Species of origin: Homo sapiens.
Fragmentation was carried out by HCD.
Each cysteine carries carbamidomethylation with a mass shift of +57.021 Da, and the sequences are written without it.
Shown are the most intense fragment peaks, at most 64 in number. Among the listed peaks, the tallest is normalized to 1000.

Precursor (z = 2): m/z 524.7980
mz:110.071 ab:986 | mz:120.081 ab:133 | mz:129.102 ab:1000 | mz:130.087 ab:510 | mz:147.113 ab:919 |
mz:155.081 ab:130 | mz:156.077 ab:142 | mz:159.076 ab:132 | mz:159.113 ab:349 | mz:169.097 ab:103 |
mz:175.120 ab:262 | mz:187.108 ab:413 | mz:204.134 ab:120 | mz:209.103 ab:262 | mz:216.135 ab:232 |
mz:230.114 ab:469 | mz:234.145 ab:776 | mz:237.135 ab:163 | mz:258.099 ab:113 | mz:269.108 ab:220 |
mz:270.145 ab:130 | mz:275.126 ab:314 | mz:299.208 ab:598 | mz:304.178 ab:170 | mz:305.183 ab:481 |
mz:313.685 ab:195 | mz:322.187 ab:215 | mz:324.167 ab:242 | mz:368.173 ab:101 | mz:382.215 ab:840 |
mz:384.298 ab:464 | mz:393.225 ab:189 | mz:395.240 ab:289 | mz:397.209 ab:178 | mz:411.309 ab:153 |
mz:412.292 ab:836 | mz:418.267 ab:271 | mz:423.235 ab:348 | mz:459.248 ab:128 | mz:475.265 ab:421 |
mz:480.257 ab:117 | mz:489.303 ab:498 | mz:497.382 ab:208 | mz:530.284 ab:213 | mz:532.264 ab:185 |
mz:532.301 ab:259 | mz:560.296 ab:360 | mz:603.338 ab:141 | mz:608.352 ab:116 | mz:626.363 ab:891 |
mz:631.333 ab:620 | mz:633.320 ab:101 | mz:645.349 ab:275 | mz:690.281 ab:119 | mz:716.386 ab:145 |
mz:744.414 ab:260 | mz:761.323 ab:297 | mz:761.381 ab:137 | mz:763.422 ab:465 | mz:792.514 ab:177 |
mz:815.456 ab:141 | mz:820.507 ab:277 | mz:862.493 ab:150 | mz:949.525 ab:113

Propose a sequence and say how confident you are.
VSVHHALASK (99%)

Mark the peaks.
110.07 (imm H), 129.10 (y1-H2O), 130.09 (y1-NH3), 147.11 (y1), 159.08 (internal-AS), 159.11 (a2), 169.10 (b2-H2O), 187.11 (b2), 209.10 (internal-HA), 216.14 (y2-H2O), 234.15 (y2), 237.14 (internal-VH), 275.13 (internal-HH), 305.18 (y3), 313.69 (y6²⁺), 322.19 (internal-HAL), 324.17 (internal-SVH), 382.22 (y7²⁺), 393.23 (internal-HALA), 395.24 (a4), 418.27 (y4), 423.24 (b4), 459.25 (internal-HHAL), 475.27 (y9²⁺), 489.30 (y5), 532.30 (a5), 560.30 (b5), 603.34 (a6), 608.35 (y6-H2O), 626.36 (y6), 631.33 (b6), 744.41 (b7), 763.42 (y7), 815.46 (b8), 862.49 (y8), 949.53 (y9)

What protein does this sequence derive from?
PH and SEC7 domain-containing protein 3 (PSD3, Q9NYI0), residues 846 to 855.